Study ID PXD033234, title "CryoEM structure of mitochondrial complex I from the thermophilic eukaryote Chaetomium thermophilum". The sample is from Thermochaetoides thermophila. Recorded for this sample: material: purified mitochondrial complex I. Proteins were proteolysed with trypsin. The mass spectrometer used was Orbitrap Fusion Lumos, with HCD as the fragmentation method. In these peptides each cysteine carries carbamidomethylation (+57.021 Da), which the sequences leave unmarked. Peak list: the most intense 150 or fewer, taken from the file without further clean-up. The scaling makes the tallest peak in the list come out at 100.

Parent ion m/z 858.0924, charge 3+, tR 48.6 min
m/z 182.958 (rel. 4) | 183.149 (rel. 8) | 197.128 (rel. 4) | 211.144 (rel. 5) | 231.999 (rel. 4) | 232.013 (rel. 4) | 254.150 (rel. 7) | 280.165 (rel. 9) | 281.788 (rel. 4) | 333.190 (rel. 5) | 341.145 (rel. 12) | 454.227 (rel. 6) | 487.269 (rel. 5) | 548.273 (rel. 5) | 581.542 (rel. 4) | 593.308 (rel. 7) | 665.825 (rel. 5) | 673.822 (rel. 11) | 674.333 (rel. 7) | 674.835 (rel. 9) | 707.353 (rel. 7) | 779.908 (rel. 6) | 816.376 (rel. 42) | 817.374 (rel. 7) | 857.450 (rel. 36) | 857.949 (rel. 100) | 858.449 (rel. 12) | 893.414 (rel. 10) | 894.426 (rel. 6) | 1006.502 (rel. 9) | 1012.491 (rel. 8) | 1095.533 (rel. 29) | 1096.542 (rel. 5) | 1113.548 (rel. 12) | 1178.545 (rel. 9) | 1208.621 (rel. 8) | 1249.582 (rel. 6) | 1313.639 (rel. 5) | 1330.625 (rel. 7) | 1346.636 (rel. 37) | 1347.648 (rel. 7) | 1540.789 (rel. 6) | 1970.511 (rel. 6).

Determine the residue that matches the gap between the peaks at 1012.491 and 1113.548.
The peaks are 101.057 apart, matching threonine (T) with residue mass 101.048.

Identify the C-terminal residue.
Residue: lysine (K).

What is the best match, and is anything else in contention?
PPLEYTDPVTIPAGDIADNPYWK - high

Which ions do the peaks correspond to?
183.149 (PL-28 internal); 197.128 (PV internal); 211.144 (PL internal); 333.190 (y2); 341.145 (PAGD internal); 454.227 (PAGDI internal); 593.308 (y4); 673.822 (y12(2+)); 707.353 (y5); 816.376 (b7); 817.374 (b7 M+1); 893.414 (y7); 1006.502 (y8); 1012.491 (b9); 1095.533 (b10-18); 1096.542 (b10-18 M+1); 1113.548 (b10); 1178.545 (y10); 1208.621 (b11-18); 1249.582 (y11); 1346.636 (y12); 1347.648 (y12 M+1)

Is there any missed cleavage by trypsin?
Missed cleavages: none.

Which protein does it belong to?
NADH-ubiquinone oxidoreductase-like protein (CTHT_0063510, G0SEF0, Chaetomium thermophilum), residues 60 to 82.

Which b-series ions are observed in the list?
b7, b9 and b10.

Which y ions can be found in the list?
y2, y4, y5, y7, y8, y10, y11 and y12.